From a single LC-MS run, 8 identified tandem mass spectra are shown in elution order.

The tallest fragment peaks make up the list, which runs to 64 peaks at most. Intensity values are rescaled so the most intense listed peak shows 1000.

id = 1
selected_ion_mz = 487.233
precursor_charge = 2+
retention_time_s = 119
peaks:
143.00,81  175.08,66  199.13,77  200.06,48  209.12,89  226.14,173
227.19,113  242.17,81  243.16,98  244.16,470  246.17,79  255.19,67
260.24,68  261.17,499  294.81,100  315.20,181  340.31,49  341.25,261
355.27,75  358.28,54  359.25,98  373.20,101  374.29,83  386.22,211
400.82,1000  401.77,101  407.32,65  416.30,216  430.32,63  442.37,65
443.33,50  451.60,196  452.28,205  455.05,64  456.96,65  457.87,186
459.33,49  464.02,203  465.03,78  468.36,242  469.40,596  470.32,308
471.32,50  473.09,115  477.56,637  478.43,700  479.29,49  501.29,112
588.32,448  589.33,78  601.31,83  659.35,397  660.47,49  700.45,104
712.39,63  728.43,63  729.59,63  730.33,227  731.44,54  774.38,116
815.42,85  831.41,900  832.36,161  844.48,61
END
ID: AAGDASQEPK
Posterior probability: 0.99
Next best: none close
Peak assignments: b2 143.00, y2-18 226.14, y2 244.16, y5(2+) 294.81, b4 315.20, y3-18 355.27, a5 358.28, y3 373.20, b5 386.22, y8(2+) 416.30, b6 473.09, parent-18(2+) 478.43, y4 501.29, y5 588.32, y5 isotope 589.33, b7 601.31, y6 659.35, y6 isotope 660.47, b8-18 712.39, b8 730.33, b8 isotope 731.44, y7 774.38, y8 831.41, y8 isotope 832.36

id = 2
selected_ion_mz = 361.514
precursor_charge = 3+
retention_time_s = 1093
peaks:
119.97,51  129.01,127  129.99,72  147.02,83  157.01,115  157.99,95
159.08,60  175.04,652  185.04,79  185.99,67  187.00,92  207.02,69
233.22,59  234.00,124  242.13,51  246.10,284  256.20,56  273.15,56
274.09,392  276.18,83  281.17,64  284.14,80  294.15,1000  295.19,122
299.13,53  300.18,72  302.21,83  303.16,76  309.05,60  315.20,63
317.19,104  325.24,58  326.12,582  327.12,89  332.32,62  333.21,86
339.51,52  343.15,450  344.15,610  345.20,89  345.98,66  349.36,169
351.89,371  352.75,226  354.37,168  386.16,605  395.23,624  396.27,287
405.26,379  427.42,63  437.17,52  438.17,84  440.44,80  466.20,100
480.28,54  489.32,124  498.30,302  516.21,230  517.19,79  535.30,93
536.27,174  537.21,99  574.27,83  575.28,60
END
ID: SWKGGTGDFK
Posterior probability: 0.99
Next best: none close
Peak assignments: immonium F 119.97, y1 147.02, a2 246.10, b2 274.09, y2-18 276.18, y5(2+) 284.14, y2 294.15, b8(2+) 395.23, y8(2+) 405.26, y4 466.20, y9(2+) 498.30, b5 516.21, b5 isotope 517.19

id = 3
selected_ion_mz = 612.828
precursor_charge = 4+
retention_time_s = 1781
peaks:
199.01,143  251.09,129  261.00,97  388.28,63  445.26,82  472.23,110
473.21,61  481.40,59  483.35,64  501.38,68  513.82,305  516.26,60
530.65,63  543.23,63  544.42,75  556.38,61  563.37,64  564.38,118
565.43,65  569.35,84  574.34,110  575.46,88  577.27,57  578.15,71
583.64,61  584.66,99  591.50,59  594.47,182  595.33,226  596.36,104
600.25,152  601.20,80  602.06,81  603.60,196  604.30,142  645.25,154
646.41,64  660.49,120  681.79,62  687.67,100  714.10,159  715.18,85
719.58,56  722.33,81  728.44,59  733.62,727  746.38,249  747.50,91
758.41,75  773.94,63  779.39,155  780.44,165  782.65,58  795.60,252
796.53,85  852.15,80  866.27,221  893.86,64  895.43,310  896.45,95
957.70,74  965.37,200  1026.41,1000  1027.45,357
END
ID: IHHGAIEDKQPEAYLTAADLKK
Posterior probability: 0.99
Next best: none close
Peak assignments: b2 251.09, b4 445.26, b9(2+) 501.38, b5 516.26, y15(3+) 564.38, y5 574.34, y6 645.25, y6 isotope 646.41, y12(2+) 660.49, y19(3+) or b19(3+) 687.67, b13(2+) 714.10, y7-18 728.44, y20(3+) 733.62, y7 746.38, y7 isotope 747.50, b7 758.41, y21(3+) or y14-18(2+) 779.39, b14(2+) 795.60, b15(2+) 852.15

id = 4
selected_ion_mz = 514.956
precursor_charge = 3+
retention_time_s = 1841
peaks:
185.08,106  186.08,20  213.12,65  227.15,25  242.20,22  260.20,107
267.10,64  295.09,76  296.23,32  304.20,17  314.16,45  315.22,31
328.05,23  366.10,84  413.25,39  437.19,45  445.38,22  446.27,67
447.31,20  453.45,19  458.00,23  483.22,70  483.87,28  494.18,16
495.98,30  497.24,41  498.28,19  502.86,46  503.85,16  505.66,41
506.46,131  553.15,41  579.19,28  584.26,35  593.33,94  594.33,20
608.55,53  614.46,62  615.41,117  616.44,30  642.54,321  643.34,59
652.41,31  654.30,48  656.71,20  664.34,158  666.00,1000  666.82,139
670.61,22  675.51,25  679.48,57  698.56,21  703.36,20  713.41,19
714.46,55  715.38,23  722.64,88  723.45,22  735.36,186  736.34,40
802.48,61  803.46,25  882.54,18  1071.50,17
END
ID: GKKVYVTLTC[Carbamidomethyl]AFR
Posterior probability: 0.90
Next best: none close
Peak assignments: b3 314.16, b4 413.25, b8(2+) 445.38, y4 553.15, y10(2+) 615.41, y5 654.30, b6 675.51, y11(2+) 679.48

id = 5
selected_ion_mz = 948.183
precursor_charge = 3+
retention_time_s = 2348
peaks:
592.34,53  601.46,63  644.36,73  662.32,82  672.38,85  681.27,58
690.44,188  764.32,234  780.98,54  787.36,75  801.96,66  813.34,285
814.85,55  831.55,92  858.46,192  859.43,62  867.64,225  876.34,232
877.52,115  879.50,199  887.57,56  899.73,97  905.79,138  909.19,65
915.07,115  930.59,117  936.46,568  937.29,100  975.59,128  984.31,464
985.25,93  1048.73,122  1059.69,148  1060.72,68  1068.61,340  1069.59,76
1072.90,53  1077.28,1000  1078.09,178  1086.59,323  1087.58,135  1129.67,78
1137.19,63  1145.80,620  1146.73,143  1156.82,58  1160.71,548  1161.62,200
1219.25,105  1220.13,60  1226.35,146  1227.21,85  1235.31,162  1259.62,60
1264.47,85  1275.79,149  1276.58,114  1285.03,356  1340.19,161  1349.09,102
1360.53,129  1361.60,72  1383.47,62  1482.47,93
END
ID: EIYFHGEPIPVTVTVTNNTEKVVKK
Posterior probability: 0.99
Next best: none close
Peak assignments: b10(2+) 592.34, y5 601.46, b5-18 672.38, b5 690.44, y21(3+) 764.32, y14(2+) 780.98, y22(3+) 813.34, y7 831.55, b7-18 858.46, b7-18 isotope 859.43, y23(3+) 867.64, b7 876.34, b7 isotope 877.52, y16(2+) 879.50, y18(2+) 984.31, y9 1059.69, y9 isotope 1060.72, b9-18 1068.61, b9-18 isotope 1069.59, y20(2+) 1077.28, b9 1086.59, b9 isotope 1087.58, y21(2+) 1145.80, y10 1160.71, y10 isotope 1161.62, y22(2+) 1219.25, b22-18(2+) 1226.35, b22(2+) 1235.31, b23-18(2+) 1275.79, b23(2+) 1285.03, b24(2+) or y24-17(2+) 1349.09

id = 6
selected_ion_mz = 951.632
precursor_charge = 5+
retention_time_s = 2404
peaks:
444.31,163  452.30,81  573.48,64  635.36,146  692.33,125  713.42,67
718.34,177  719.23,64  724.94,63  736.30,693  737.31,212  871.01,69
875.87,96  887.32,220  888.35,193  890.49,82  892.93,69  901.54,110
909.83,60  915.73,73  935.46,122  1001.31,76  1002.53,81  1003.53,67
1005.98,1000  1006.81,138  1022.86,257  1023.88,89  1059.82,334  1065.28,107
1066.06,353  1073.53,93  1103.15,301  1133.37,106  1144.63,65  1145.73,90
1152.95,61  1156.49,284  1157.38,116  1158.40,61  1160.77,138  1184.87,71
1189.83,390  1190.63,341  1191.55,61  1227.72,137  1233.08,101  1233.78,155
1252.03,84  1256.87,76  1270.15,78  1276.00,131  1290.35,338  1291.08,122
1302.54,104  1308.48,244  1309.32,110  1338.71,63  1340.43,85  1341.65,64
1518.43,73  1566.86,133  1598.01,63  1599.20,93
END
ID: RADYETPPQETC[Carbamidomethyl]IQC[Carbamidomethyl]TSQHHALWEEAQETLAADPTC[Carbamidomethyl]PERK
Posterior probability: 0.90
Next best: none close
Peak assignments: y7(2+) 444.31, b5 635.36, b6-18 718.34, b12(2+) 724.94, b6 736.30, b6 isotope 737.31, y7 887.32, y24(3+) 935.46, y8 1002.53, y27(3+) 1065.28, y18(2+) 1066.06, y9 1073.53, y28(3+) 1103.15, y10 1144.63, y29(3+) 1156.49, y30(3+) 1189.83, y31(3+) 1233.08, b33(3+) 1290.35, y34(3+) 1340.43

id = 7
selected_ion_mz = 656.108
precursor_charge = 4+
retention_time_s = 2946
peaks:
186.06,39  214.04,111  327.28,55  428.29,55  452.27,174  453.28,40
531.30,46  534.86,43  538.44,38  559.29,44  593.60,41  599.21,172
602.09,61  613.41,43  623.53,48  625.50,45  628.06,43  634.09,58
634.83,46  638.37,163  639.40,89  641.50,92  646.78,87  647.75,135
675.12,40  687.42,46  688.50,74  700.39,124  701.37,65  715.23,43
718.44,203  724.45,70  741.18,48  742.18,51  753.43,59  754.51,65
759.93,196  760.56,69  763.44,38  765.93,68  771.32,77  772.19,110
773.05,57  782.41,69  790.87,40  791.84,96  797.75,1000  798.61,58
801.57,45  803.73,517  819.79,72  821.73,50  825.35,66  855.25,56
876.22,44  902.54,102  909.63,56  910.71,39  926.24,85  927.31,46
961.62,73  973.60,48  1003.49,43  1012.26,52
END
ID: NVLSMPIVNKKEEIVGVATFYNR
Posterior probability: 0.99
Next best: none close
Peak assignments: a2 186.06, b2 214.04, b3 327.28, y3 452.27, y3 isotope 453.28, y4 599.21, y11(2+) 634.83, b18(3+) 641.50, y5 700.39, y5 isotope 701.37, y13(2+) 763.44, y6 771.32, y21(3+) 803.73, b17(2+) 926.24, b18(2+) 961.62

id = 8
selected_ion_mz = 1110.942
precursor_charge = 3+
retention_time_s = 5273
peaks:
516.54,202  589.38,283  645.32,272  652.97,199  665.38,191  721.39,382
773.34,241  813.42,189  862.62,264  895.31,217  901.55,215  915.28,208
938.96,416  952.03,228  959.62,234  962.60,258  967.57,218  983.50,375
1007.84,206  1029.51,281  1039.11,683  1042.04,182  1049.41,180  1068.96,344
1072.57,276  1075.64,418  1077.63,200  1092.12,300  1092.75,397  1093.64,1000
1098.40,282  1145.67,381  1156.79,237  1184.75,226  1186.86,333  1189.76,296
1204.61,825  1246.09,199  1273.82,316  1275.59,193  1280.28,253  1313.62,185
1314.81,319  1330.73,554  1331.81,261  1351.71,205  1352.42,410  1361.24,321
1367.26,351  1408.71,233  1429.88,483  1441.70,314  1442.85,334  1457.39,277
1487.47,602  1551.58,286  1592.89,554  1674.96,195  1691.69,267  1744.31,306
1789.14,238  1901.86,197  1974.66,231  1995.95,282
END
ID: ILALFAPEDSLTAVALYLVGQWWAIDDLVK
Posterior probability: 0.90
Next best: none close
Peak assignments: y5 589.38, y7 773.34, b16(2+) 813.42, b17(2+) 895.31, b18(2+) 952.03, y8 959.62, b20(2+) or a10 1029.51, b21(2+) 1093.64, y9 1145.67, b22(2+) 1186.86, y10 1273.82, y11-17 1313.62, y11 1330.73, y11 isotope 1331.81, y24(2+) 1351.71, y12 1429.88, b14 1441.70, b14 isotope 1442.85, b29(2+) 1592.89, b17 1789.14

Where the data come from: Biological source: Rattus norvegicus. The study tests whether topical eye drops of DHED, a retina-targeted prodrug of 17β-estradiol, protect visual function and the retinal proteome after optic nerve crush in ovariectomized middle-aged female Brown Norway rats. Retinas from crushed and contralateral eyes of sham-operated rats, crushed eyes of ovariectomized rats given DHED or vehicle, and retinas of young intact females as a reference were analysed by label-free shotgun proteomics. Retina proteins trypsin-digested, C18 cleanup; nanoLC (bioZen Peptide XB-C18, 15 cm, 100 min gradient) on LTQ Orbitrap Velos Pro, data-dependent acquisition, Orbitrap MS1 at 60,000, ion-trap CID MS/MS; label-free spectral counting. Conditions of this sample: strain: Brown Norway; material: retina. The sample was digested using trypsin. The mass spectrometer was LTQ Orbitrap Velos. MS2 resolution: low (0.5 m/z tolerance).